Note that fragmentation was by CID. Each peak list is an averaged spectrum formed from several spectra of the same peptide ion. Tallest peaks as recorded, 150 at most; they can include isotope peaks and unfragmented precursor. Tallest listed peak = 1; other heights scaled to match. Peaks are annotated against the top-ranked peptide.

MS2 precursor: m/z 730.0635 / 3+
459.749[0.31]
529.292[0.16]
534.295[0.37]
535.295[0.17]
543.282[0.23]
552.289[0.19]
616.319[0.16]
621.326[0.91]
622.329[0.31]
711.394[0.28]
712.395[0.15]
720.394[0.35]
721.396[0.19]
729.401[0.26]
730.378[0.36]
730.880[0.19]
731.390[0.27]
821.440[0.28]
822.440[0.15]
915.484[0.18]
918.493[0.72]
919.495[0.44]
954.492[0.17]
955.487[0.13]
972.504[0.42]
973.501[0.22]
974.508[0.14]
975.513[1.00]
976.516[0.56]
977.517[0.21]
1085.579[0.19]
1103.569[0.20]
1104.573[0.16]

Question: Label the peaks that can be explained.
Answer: 534.295 is y4; 621.326 is y5; 720.394 is y6; 821.440 is y7; 918.493 is y8; 459.749 is y8^2; 975.513 is y9; 1103.569 is y10; 552.289 is y10^2; 529.292 is b5; 616.319 is b6; 915.484 is b8; 972.504 is b9; 1085.579 is b10; 543.282 is y10-18^2; 711.394 is b7-18; 954.492 is b9-18; 535.295 is y4+i; 622.329 is y5+i; 712.395 is b7-18+i; 721.396 is y6+i; 822.440 is y7+i; 919.495 is y8+i; 955.487 is b9-18+i; 973.501 is b9+i; 974.508 is b9+2i; 976.516 is y9+i; 977.517 is y9+2i; 1104.573 is y10+i

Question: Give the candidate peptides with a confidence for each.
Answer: VLSQTSIWGLQGPTVSPVYR
How sure: 99%
Competing matches: none close

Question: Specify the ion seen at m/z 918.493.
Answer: The ion observed at m/z 918.493 is y8. It represents the last 8 residues (PTVSPVYR), charge 1+.

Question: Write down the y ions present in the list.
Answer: y4, y5, y6, y7, y8, y9 and y10.

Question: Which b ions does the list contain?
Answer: b5, b6, b8, b9 and b10.